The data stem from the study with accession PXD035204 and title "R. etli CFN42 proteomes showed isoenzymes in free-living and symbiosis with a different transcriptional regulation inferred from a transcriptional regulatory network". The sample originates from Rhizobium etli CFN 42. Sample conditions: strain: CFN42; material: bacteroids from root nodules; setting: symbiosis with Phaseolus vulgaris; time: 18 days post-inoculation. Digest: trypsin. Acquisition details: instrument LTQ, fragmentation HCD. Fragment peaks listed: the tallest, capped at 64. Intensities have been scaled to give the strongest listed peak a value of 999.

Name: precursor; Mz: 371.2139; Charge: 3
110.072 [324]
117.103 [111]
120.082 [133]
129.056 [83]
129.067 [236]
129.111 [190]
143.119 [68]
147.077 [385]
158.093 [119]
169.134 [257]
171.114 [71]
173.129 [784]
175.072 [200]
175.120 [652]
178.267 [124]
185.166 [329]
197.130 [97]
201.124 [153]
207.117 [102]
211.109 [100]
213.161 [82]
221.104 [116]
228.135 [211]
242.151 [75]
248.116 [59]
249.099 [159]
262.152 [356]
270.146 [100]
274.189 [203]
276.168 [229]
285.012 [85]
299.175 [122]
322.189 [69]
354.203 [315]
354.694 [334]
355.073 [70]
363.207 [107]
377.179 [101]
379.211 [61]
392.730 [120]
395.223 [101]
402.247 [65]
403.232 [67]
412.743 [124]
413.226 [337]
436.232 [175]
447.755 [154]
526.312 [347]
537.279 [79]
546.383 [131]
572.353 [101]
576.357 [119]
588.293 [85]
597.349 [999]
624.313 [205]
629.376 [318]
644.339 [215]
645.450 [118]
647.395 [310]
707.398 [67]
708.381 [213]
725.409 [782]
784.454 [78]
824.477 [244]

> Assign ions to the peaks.
175.12  y1 +R
276.17  y2 +T
413.23  y3 +H
207.12  y3 2+
526.31  y4 +L
597.35  y5 +A
299.18  y5 2+
725.41  y6 +Q
363.21  y6 2+
824.48  y7 +V
412.74  y7 2+
175.07  b2 +SS
158.09  y1-NH3
707.40  y6-H2O
708.38  y6-NH3
354.20  y6-H2O 2+
354.69  y6-NH3 2+
270.15  b3-H2O
147.08  a2
173.13  SI-CO internal
185.17  IV-CO internal
201.12  SI internal
213.16  IV internal
228.14  VQ internal
322.19  ALH internal
110.07  Imm-H

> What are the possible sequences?
SSIVQALHTR - confident
Likely also present: LGAVNLR [z=2] - b2 171.11, b3 242.15, y3 402.25, y5 572.35, y6 629.38